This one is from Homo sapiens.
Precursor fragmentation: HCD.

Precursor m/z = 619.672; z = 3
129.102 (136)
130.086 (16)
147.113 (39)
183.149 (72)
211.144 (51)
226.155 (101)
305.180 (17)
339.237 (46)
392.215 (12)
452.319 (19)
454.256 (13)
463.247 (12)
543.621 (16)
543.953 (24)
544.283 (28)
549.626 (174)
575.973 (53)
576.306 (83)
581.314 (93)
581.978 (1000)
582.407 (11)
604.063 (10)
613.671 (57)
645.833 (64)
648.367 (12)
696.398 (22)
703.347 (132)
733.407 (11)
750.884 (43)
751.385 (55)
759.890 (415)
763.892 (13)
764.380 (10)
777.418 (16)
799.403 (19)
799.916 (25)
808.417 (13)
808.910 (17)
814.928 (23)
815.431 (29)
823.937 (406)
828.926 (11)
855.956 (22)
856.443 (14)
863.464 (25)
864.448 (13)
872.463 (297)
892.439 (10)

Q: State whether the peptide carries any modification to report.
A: No, none to report.

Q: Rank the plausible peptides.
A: LPKLDELRDEGKASSAK [0.99]

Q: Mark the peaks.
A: 129.10 y1-H2O | 130.09 y1-NH3 | 147.11 y1 | 183.15 a2 | 211.14 b2 | 226.16 int(PK) | 305.18 y3 | 339.24 b3 | 392.22 y4 | 452.32 b4 | 463.25 y5 | 549.63 y15^3 | 581.31 y11^2 | 581.98 y16^3 | 613.67 prec-H2O^3 | 645.83 y12^2 | 648.37 y7 | 696.40 b6 | 703.35 y13^2 | 733.41 b13^2 | 750.88 y14-H2O^2 | 751.39 y14-NH3^2 | 759.89 y14^2 | 777.42 y8 | 814.93 y15-H2O^2 | 815.43 y15-NH3^2 | 823.94 y15^2 | 855.96 b16^2 | 863.46 y16-H2O^2 | 872.46 y16^2 | 892.44 y9